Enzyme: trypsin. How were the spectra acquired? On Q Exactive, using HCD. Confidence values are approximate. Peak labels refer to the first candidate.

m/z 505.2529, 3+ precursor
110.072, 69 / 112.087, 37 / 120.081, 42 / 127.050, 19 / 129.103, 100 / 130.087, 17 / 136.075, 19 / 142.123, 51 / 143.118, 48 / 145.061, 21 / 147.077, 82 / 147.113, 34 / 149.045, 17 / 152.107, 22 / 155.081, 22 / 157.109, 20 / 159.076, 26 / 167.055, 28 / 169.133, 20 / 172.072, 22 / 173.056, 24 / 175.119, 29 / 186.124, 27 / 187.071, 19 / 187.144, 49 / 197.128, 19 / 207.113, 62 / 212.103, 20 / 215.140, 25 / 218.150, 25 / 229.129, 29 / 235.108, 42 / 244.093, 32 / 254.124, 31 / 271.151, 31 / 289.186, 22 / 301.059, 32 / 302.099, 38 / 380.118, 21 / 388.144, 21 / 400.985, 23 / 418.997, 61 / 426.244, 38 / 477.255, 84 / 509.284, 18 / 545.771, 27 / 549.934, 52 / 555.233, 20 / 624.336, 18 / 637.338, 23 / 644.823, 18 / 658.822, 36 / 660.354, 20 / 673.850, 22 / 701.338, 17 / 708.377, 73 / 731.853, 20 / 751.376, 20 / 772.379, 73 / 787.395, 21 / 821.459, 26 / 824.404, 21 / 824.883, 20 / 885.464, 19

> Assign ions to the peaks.
y1 147.113
y2 218.150
y3 289.186
y4 426.244
y6 701.338
y7 772.379
y8 885.464
b2 215.140
y1-18 129.103
y1-17 130.087
y5-64 509.284
y6-64 637.338
y7-64 708.377
y8-64 821.459
b2-18 197.128
a2 187.144
imm. H 110.072

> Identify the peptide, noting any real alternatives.
LTGNDQIAQM[Oxidation]HAAK
Assignment confidence: 0.99
Could also be: none

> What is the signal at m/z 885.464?
m/z: 885.464 | Ion: y8 | Description: the last 8 residues (IAQMHAAK), charge 1+

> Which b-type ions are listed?
b2.

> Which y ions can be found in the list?
y1, y2, y3, y4, y6, y7 and y8.

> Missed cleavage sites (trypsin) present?
No.